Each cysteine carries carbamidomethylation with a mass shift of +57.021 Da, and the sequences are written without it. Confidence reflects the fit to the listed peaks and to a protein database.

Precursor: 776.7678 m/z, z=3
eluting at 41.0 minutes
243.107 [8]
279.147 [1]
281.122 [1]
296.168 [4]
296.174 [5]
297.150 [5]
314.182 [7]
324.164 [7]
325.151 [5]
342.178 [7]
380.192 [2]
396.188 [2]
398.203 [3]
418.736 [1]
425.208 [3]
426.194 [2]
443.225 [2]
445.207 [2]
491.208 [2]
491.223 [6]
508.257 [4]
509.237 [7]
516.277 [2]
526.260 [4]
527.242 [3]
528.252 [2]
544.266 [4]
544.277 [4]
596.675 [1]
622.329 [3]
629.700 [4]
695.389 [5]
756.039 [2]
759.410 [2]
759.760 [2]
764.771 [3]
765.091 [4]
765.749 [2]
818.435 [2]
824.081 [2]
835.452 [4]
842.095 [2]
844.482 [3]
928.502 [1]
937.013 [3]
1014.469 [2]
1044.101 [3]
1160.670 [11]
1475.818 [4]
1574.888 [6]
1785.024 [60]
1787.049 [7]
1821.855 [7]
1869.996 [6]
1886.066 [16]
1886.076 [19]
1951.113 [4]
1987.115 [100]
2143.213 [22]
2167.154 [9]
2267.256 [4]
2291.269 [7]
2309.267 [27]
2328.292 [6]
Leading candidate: ANGVTTPLVSIDPVKITGGVAYR, 98%
Modified residues: none | Formula: C104H174N28O32 | Theoretical neutral mass: 2327.2849 Da | Precursor mass error: -1.4 ppm | Matched intensity: 61% | Source protein: TonB-dependent outer membrane channel HutA (hutA, A0A0H3CA06) | Protein positions: 611-633 | Organism: Caulobacter vibrioides | Residues the ladder does not order: A1-N2, S10-D12, P13-K15, I16-T17, G18-R23
Peak annotations:
622.33: y6
418.74: y8^2+
1160.67: y11
1475.82: y14
1574.89: y15
844.48: y16^2+
1785.02: y17
1886.08: y18
1987.12: y19
2143.21: y21
243.11: b3
342.18: b4
443.23: b5
544.28: b6
324.16: b4-H2O
325.15: b4-NH3
425.21: b5-H2O
426.19: b5-NH3
526.26: b6-H2O
527.24: b6-NH3
314.18: a4
516.28: a6
2328.29: precursor

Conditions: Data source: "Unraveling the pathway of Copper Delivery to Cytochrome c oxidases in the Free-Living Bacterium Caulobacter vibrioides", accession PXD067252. Derived from Caulobacter vibrioides NA1000. Digestion enzyme: trypsin. Note that the instrument was timsTOF Pro.